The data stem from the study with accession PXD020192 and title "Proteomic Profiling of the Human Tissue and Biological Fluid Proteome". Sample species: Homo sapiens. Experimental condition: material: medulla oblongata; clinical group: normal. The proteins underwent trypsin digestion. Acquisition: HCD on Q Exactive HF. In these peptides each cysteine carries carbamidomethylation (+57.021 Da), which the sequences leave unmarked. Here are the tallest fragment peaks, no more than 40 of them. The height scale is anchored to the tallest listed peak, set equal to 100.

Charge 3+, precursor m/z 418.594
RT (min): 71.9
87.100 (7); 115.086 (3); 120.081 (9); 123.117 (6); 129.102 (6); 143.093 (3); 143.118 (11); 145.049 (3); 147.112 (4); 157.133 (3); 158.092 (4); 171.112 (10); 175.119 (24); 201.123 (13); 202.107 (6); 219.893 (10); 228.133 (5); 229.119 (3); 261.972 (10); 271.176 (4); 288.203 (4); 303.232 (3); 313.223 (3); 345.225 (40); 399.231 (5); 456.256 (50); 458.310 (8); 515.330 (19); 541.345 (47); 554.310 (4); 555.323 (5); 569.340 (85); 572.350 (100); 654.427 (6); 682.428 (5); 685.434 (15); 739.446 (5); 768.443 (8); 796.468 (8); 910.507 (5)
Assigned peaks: 175.12 y1, 288.20 y2, 345.23 y3, 458.31 y4, 515.33 y5, 572.35 y6, 685.43 y7, 399.23 b3, 456.26 b4, 569.34 b5, 682.43 b6, 739.45 b7, 796.47 b8, 158.09 y1-17, 271.18 y2-17, 555.32 y6-17, 541.35 a5, 654.43 a6, 143.12 internal-GI-28, 171.11 internal-GI, 228.13 internal-LGG
Peptide call: RLEGILGGLGLR (confidence 99%)
Matched intensity: 81%
Cleavages seen: 9 of 11
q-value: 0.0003
Source protein: Haloacid dehalogenase-like hydrolase domain-containing protein 3 (HDHD3, Q9BSH5)
Protein positions: 140-151
Neutral mass: 1252.760 Da
Order not shown by the fragments: R1-E3